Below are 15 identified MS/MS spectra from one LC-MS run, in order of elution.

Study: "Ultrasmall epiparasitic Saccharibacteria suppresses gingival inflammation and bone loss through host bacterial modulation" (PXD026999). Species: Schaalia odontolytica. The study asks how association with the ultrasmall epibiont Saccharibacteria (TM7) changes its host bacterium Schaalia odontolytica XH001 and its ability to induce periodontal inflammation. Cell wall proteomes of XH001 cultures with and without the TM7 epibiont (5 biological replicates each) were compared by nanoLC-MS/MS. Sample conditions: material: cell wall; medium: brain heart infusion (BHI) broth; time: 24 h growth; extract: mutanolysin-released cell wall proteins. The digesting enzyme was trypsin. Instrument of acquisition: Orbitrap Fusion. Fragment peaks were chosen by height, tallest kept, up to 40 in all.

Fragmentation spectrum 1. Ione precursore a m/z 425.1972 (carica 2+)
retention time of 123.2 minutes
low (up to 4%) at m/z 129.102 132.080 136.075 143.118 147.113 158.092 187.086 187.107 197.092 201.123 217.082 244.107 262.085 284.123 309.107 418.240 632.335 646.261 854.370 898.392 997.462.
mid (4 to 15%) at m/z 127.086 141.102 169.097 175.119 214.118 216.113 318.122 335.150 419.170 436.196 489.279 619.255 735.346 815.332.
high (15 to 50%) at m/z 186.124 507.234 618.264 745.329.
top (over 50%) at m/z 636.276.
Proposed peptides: {"NVEATC[Carbamidomethyl]R": "high, 99%"}
Peak annotations:
| m/z | ion |
|---|---|
| 175.119 | y1 +R |
| 335.150 | y2 +C[Carbamidomethyl] |
| 436.196 | y3 +T |
| 507.234 | y4 +A |
| 636.276 | y5 +E |
| 735.346 | y6 +V |
| 214.118 | b2 +NV |
| 158.092 | y1-NH3 |
| 318.122 | y2-NH3 |
| 419.170 | y3-NH3 |
| 618.264 | y5-H2O |
| 619.255 | y5-NH3 |
| 197.092 | b2-NH3 |
| 186.124 | a2 |
| 262.085 | internal TC[Carbamidomethyl] |

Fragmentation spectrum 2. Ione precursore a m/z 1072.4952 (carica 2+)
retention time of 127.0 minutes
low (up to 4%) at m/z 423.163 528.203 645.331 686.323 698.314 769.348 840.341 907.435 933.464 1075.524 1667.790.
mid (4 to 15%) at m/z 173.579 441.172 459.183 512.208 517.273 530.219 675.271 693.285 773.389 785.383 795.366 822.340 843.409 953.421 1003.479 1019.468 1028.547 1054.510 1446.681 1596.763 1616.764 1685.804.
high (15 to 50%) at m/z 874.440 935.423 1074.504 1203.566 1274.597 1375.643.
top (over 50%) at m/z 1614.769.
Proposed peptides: {"GGSAADAPAATAEAETQQAEAAR": "high, 99%"}
Peak annotations:
| m/z | ion |
|---|---|
| 517.273 | y5 |
| 645.331 | y6 +Q |
| 773.389 | y7 +Q |
| 874.440 | y8 +T |
| 1003.479 | y9 +E |
| 1203.566 | y11 +EA |
| 1274.597 | y12 +A |
| 1375.643 | y13 +T |
| 1446.681 | y14 +A |
| 1614.769 | y16 +PA |
| 1685.804 | y17 +A |
| 843.409 | y17²⁺ |
| 459.183 | b6 |
| 530.219 | b7 +A |
| 698.314 | b9 +PA |
| 769.348 | b10 +A |
| 1596.763 | y16-H2O |
| 1667.790 | y17-H2O |
| 441.172 | b6-H2O |
| 512.208 | b7-H2O |

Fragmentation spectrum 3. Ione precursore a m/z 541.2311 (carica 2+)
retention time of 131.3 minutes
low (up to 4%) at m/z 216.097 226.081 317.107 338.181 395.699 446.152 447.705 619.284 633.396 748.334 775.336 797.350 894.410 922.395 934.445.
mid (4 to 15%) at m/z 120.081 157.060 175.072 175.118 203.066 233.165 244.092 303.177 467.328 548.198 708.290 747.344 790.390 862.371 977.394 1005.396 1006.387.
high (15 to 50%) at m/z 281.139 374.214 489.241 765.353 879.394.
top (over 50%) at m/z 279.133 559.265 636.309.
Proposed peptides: {"SDNEFDAQR": "high, 99%"}
Peak annotations:
| m/z | ion |
|---|---|
| 175.118 | y1 +R |
| 303.177 | y2 +Q |
| 374.214 | y3 +A |
| 489.241 | y4 +D |
| 636.309 | y5 +F |
| 765.353 | y6 +E |
| 879.394 | y7 +N |
| 203.066 | b2 +SD |
| 317.107 | b3 +N |
| 446.152 | b4 +E |
| 619.284 | y5-NH3 |
| 747.344 | y6-H2O |
| 862.371 | y7-NH3 |
| 977.394 | y8-NH3 |
| 175.072 | a2 |
| 216.097 | internal NE-CO |
| 226.081 | internal NE-H2O |
| 244.092 | internal NE |
| 120.081 | F immonium |

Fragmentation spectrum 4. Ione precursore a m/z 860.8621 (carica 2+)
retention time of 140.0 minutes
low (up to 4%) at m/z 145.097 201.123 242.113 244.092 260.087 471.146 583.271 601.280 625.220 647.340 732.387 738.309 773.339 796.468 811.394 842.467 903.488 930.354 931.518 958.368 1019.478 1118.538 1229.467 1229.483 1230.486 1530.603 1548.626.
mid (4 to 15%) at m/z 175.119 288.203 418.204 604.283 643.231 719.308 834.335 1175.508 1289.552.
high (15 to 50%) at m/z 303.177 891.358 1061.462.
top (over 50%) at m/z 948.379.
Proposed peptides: {"ATSGDNNLGGDDWDQR": "high, 99%"}
Peak annotations:
| m/z | ion |
|---|---|
| 175.119 | y1 +R |
| 303.177 | y2 +Q |
| 418.204 | y3 +D |
| 604.283 | y4 +W |
| 719.308 | y5 +D |
| 834.335 | y6 +D |
| 891.358 | y7 +G |
| 948.379 | y8 +G |
| 1061.462 | y9 +L |
| 1175.508 | y10 +N |
| 1289.552 | y11 +N |
| 1548.626 | y14 +SGD |
| 773.339 | b8 |
| 242.113 | b3-H2O |
| 643.231 | b7-NH3 |
| 145.097 | a2 |
| 244.092 | internal DQ |
| 260.087 | internal SGD |

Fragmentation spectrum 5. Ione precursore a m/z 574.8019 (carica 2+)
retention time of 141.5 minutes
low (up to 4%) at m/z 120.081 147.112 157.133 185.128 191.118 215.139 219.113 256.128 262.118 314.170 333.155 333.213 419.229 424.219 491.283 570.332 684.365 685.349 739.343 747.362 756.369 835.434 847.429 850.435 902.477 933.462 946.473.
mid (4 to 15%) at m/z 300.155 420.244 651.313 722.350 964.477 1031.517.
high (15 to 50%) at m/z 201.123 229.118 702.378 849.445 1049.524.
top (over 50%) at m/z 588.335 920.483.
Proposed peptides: {"VEAFNPASSVK": "high, 99%"}
Peak annotations:
| m/z | ion |
|---|---|
| 147.112 | y1 +K |
| 333.213 | y3 +SV |
| 420.244 | y4 +S |
| 491.283 | y5 +A |
| 588.335 | y6 +P |
| 702.378 | y7 +N |
| 849.445 | y8 +F |
| 920.483 | y9 +A |
| 1049.524 | y10 +E |
| 229.118 | b2 +VE |
| 300.155 | b3 +A |
| 684.365 | y7-H2O |
| 685.349 | y7-NH3 |
| 902.477 | y9-H2O |
| 1031.517 | y10-H2O |
| 201.123 | a2 |
| 191.118 | internal AF-CO |
| 219.113 | internal AF |
| 256.128 | internal PAS |
| 262.118 | internal FN |
| 333.155 | internal AFN |
| 120.081 | F immonium |

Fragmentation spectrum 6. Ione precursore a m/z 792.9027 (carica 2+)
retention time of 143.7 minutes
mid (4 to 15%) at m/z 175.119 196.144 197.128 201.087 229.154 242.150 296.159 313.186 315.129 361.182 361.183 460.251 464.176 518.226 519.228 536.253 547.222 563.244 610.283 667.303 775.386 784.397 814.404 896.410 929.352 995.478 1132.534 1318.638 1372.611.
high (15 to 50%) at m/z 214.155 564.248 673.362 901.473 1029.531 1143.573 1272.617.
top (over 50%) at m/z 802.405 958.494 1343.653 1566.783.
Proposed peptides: {"QIAENAGVEGGVVADR": "high, 99%"}
Peak annotations:
| m/z | ion |
|---|---|
| 175.119 | y1 +R |
| 361.183 | y3 +AD |
| 460.251 | y4 +V |
| 673.362 | y7 +GGV |
| 802.405 | y8 +E |
| 901.473 | y9 +V |
| 958.494 | y10 +G |
| 1029.531 | y11 +A |
| 1143.573 | y12 +N |
| 1272.617 | y13 +E |
| 1343.653 | y14 +A |
| 242.150 | b2 +QI |
| 313.186 | b3 +A |
| 296.159 | b3-NH3 |
| 610.283 | b6-NH3 |
| 667.303 | b7-NH3 |
| 214.155 | a2 |
| 201.087 | internal AE |
| 315.129 | internal AEN |

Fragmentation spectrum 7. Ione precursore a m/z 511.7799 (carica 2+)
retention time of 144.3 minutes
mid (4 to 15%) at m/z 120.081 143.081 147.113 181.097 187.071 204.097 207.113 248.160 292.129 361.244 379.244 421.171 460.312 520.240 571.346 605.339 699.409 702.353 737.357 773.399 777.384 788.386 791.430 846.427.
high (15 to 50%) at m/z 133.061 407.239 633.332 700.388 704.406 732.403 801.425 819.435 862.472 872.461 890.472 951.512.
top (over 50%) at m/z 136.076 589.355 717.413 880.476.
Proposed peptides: {"AAYQEVLTK": "high, 99%"}
Peak annotations:
| m/z | ion |
|---|---|
| 147.113 | y1 +K |
| 248.160 | y2 +T |
| 361.244 | y3 +L |
| 460.312 | y4 +V |
| 589.355 | y5 +E |
| 717.413 | y6 +Q |
| 880.476 | y7 +Y |
| 951.512 | y8 +A |
| 143.081 | b2 +AA |
| 571.346 | y5-H2O |
| 699.409 | y6-H2O |
| 700.388 | y6-NH3 |
| 862.472 | y7-H2O |
| 292.129 | internal YQ |
| 421.171 | internal YQE |
| 520.240 | internal YQEV |
| 136.076 | Y immonium |

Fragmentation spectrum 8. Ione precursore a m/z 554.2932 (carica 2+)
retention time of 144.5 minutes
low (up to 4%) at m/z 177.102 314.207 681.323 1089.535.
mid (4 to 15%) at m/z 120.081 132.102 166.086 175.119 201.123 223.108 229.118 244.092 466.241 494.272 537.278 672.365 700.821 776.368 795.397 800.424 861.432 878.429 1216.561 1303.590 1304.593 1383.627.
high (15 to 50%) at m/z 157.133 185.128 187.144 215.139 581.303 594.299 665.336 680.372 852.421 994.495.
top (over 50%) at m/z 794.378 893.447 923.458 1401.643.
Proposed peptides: {"TIVEAGAAYGR": "high, 99%"}
Peak annotations:
| m/z | ion |
|---|---|
| 175.119 | y1 +R |
| 466.241 | y4 +AYG |
| 537.278 | y5 +A |
| 594.299 | y6 +G |
| 665.336 | y7 +A |
| 794.378 | y8 +E |
| 893.447 | y9 +V |
| 215.139 | b2 +TI |
| 314.207 | b3 +V |
| 776.368 | y8-H2O |
| 187.144 | a2 |
| 201.123 | internal VE-CO |
| 229.118 | internal VE |

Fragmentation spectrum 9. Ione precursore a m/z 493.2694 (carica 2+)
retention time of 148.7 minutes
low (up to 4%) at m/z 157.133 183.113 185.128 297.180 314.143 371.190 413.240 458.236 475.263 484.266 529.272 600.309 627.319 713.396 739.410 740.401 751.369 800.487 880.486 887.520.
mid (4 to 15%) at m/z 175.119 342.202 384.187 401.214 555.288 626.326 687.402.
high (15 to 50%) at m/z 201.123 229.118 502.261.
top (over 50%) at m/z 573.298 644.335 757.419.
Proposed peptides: {"DLLAATPER": "high, 99%"}
Peak annotations:
| m/z | ion |
|---|---|
| 175.119 | y1 +R |
| 401.214 | y3 +PE |
| 502.261 | y4 +T |
| 573.298 | y5 +A |
| 644.335 | y6 +A |
| 757.419 | y7 +L |
| 229.118 | b2 +DL |
| 342.202 | b3 +L |
| 413.240 | b4 +A |
| 384.187 | y3-NH3 |
| 555.288 | y5-H2O |
| 626.326 | y6-H2O |
| 739.410 | y7-H2O |
| 201.123 | a2 |
| 484.266 | p-H2O²⁺ |
| 157.133 | internal LA-CO |
| 185.128 | internal LA |

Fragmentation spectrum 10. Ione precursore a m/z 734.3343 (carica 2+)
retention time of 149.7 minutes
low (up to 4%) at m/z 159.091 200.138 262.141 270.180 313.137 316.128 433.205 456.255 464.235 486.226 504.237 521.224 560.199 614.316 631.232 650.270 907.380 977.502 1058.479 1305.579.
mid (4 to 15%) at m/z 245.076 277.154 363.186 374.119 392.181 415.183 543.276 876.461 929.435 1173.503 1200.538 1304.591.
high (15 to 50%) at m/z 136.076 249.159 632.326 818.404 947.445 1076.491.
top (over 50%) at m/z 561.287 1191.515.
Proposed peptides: {"YIDEEWAPTTDK": "high, 99%"}
Peak annotations:
| m/z | ion |
|---|---|
| 262.141 | y2 +DK |
| 363.186 | y3 +T |
| 464.235 | y4 +T |
| 561.287 | y5 +P |
| 632.326 | y6 +A |
| 818.404 | y7 +W |
| 947.445 | y8 +E |
| 1076.491 | y9 +E |
| 1191.515 | y10 +D |
| 1304.591 | y11 +I |
| 277.154 | b2 +YI |
| 392.181 | b3 +D |
| 521.224 | b4 +E |
| 650.270 | b5 +E |
| 907.380 | b7 +WA |
| 543.276 | y5-H2O |
| 614.316 | y6-H2O |
| 929.435 | y8-H2O |
| 1058.479 | y9-H2O |
| 1173.503 | y10-H2O |
| 249.159 | a2 |
| 245.076 | internal DE |
| 316.128 | internal EW |
| 374.119 | internal DEE |
| 415.183 | internal PTTD |
| 560.199 | internal DEEW |
| 136.076 | Y immonium |
| 159.091 | W immonium |

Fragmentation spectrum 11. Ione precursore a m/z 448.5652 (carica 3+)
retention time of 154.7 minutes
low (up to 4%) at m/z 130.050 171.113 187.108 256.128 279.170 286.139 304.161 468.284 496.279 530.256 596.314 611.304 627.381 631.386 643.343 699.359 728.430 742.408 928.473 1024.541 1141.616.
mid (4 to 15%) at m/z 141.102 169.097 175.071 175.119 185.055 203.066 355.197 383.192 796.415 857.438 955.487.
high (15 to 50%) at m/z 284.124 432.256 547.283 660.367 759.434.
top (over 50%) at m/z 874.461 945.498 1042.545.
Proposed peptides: {"DSVPADVLDKER": "high, 99%"}
Peak annotations:
| m/z | ion |
|---|---|
| 175.119 | y1 +R |
| 304.161 | y2 +E |
| 432.256 | y3 +K |
| 547.283 | y4 +D |
| 660.367 | y5 +L |
| 759.434 | y6 +V |
| 874.461 | y7 +D |
| 945.498 | y8 +A |
| 1042.545 | y9 +P |
| 1141.616 | y10 +V |
| 203.066 | b2 +DS |
| 530.256 | y4-NH3 |
| 643.343 | y5-NH3 |
| 742.408 | y6-NH3 |
| 857.438 | y7-NH3 |
| 928.473 | y8-NH3 |
| 1024.541 | y9-H2O |
| 185.055 | b2-H2O |
| 284.124 | b3-H2O |
| 175.071 | a2 |
| 141.102 | internal PA-CO |
| 169.097 | internal PA |
| 187.108 | internal SV |
| 286.139 | internal ADV |
| 355.197 | internal SVPA |
| 383.192 | internal VPAD |
| 496.279 | internal PADVL |
| 611.304 | internal PADVLD |

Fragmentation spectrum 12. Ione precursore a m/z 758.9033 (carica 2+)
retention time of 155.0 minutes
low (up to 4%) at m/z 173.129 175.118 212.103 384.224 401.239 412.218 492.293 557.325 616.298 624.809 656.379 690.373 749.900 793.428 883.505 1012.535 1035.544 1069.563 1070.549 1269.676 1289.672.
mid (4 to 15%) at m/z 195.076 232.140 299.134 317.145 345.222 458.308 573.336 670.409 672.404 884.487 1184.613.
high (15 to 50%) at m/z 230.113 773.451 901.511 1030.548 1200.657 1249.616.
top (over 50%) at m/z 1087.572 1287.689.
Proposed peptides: {"TQSLGEQTVDLLGR": "high, 99%"}
Peak annotations:
| m/z | ion |
|---|---|
| 175.118 | y1 +R |
| 232.140 | y2 +G |
| 345.222 | y3 +L |
| 458.308 | y4 +L |
| 573.336 | y5 +D |
| 672.404 | y6 +V |
| 773.451 | y7 +T |
| 901.511 | y8 +Q |
| 1030.548 | y9 +E |
| 1087.572 | y10 +G |
| 1200.657 | y11 +L |
| 1287.689 | y12 +S |
| 230.113 | b2 +TQ |
| 317.145 | b3 +S |
| 616.298 | b6 +LGE |
| 883.505 | y8-H2O |
| 884.487 | y8-NH3 |
| 1012.535 | y9-H2O |
| 1069.563 | y10-H2O |
| 1070.549 | y10-NH3 |
| 1269.676 | y12-H2O |
| 212.103 | b2-H2O |
| 299.134 | b3-H2O |
| 412.218 | b4-H2O |
| 749.900 | p-H2O²⁺ |

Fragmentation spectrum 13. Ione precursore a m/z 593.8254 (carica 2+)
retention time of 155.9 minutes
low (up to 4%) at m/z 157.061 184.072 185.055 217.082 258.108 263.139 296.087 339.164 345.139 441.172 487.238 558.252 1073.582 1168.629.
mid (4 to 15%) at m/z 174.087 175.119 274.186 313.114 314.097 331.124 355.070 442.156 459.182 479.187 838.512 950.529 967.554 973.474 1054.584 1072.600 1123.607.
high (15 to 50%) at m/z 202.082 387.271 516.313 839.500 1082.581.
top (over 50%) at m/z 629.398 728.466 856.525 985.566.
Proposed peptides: {"NSEQVLELVR": "high, 99%"}
Peak annotations:
| m/z | ion |
|---|---|
| 175.119 | y1 +R |
| 274.186 | y2 +V |
| 387.271 | y3 +L |
| 516.313 | y4 +E |
| 629.398 | y5 +L |
| 728.466 | y6 +V |
| 856.525 | y7 +Q |
| 985.566 | y8 +E |
| 1072.600 | y9 +S |
| 202.082 | b2 +NS |
| 331.124 | b3 +E |
| 459.182 | b4 +Q |
| 558.252 | b5 +V |
| 838.512 | y7-H2O |
| 839.500 | y7-NH3 |
| 967.554 | y8-H2O |
| 1054.584 | y9-H2O |
| 184.072 | b2-H2O |
| 185.055 | b2-NH3 |
| 313.114 | b3-H2O |
| 314.097 | b3-NH3 |
| 441.172 | b4-H2O |
| 442.156 | b4-NH3 |
| 174.087 | a2 |
| 217.082 | internal SE |
| 258.108 | internal EQ |
| 345.139 | internal SEQ |

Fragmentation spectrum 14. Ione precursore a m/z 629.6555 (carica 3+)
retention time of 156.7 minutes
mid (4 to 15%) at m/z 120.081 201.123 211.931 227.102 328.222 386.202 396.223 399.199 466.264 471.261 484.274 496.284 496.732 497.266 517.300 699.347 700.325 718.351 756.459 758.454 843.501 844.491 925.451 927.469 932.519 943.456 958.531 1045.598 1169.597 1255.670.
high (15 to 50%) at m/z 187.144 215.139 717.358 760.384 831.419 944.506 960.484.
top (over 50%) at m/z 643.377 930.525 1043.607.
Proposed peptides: {"QFLVDNPELANEIEQK": "fairly high, 90%"}
Peak annotations:
| m/z | ion |
|---|---|
| 517.300 | y4 |
| 760.384 | y6 +NE |
| 831.419 | y7 +A |
| 944.506 | y8 +L |
| 717.358 | b6 |
| 943.456 | b8 +PE |
| 386.202 | y3-H2O |
| 927.469 | y8-NH3 |
| 471.261 | b4-NH3 |
| 699.347 | b6-H2O |
| 925.451 | b8-H2O |
| 120.081 | F immonium |

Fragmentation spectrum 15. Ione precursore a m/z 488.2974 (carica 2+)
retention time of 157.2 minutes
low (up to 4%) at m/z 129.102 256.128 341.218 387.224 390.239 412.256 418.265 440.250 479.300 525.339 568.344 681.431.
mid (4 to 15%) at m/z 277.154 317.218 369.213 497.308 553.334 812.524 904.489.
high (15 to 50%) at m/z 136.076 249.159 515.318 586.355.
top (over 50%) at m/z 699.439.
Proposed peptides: {"YILAPTGLK": "high, 99%"}
Peak annotations:
| m/z | ion |
|---|---|
| 317.218 | y3 +GLK |
| 418.265 | y4 +T |
| 515.318 | y5 +P |
| 586.355 | y6 +A |
| 699.439 | y7 +L |
| 812.524 | y8 +I |
| 277.154 | b2 +YI |
| 390.239 | b3 +L |
| 129.102 | y1-H2O |
| 497.308 | y5-H2O |
| 568.344 | y6-H2O |
| 681.431 | y7-H2O |
| 341.218 | y7-H2O²⁺ |
| 249.159 | a2 |
| 256.128 | internal PTG |
| 369.213 | internal PTGL |
| 136.076 | Y immonium |